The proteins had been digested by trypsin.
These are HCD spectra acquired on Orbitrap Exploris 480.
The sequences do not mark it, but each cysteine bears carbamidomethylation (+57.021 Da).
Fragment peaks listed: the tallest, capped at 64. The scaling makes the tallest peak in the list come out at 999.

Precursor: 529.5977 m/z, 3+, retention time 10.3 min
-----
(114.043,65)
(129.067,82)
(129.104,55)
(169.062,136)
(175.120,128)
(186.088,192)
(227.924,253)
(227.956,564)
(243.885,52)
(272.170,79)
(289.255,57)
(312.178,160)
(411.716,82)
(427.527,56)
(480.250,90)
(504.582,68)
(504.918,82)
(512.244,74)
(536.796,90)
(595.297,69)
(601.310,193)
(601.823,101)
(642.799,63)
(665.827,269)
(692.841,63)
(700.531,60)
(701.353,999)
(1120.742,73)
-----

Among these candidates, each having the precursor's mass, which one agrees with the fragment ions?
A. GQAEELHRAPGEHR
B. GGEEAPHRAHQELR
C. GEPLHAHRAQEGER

Which one? A, GQAEELHRAPGEHR. Counting the matched b and y ions gives 10 for A, 1 for B and 1 for C.

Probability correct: 0.99
Assignments:
- y1, 175.120
- y2, 312.178
- y5, 595.297
- y7²⁺, 411.716
- y8²⁺, 480.250
- y9²⁺, 536.796
- y10²⁺, 601.310
- y11²⁺, 665.827
- y12²⁺, 701.353
- b2, 186.088
- y12-NH3²⁺, 692.841
- b2-NH3, 169.062